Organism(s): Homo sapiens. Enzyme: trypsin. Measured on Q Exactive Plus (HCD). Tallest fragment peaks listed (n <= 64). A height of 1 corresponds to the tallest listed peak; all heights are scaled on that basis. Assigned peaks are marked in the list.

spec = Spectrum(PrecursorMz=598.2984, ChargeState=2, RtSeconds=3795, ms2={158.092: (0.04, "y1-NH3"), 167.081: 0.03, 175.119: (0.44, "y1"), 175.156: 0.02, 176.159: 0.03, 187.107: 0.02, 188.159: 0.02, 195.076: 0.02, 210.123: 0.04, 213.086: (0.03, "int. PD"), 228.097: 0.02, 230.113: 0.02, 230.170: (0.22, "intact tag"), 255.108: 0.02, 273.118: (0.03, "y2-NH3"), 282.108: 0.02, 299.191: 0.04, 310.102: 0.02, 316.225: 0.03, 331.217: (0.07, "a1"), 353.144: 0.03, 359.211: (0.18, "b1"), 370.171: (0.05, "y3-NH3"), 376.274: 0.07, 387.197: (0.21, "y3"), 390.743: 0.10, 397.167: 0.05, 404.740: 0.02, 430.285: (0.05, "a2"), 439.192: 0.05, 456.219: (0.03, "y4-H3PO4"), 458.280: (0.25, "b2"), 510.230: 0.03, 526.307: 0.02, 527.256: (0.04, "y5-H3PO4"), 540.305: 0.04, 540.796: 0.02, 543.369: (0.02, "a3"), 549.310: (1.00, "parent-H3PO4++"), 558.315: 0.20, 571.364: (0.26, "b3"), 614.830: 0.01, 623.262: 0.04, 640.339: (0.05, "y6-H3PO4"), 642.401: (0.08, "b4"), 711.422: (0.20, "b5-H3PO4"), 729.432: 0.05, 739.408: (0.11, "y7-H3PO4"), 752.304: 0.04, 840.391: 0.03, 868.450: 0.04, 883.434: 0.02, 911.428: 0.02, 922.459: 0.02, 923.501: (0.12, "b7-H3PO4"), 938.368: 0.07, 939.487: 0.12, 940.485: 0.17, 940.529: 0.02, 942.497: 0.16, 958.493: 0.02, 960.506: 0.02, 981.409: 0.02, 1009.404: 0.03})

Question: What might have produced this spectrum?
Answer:
1) (+229.16)-EVLAS(+79.97)PDR (99%)